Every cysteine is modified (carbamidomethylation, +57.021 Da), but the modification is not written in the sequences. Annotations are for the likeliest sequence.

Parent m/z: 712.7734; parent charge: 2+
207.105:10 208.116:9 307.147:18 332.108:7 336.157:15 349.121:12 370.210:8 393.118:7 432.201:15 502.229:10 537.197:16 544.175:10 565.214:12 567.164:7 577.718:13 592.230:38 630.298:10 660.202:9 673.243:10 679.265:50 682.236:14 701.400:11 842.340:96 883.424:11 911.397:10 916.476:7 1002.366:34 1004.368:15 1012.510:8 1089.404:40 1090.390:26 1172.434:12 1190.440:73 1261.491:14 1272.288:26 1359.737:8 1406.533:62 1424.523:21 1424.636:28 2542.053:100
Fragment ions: 432.201 -> y3, 592.230 -> y4, 679.265 -> y5, 842.340 -> y6, 1002.366 -> y7, 1089.404 -> y8, 1190.440 -> y9, 1261.491 -> y10, 336.157 -> b3, 1172.434 -> y9-18, 565.214 -> b5-18, 349.121 -> TSC internal
Assignment: YATSCYSCCPR - near certain
PTMs: only the fixed ones | Chemical formula: C57H85N17O20S3 | Calculated mass: 1423.5319 Da | Intensity explained: 46% | Backbone bonds with an ion: 8 of 10 | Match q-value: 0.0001 | Source protein: Bifunctional coenzyme A synthase (COASY, Q13057) | Protein positions: 136-146 | Precursor neutral mass: 1423.532 Da

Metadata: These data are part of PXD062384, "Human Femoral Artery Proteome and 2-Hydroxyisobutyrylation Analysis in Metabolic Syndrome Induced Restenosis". The biological material was derived from Homo sapiens. enzyme=trypsin. Spectra were acquired on timsTOF Pro. The peak lists were processed by MaxQuant, which moves fragments of known charge to their 1+ m/z.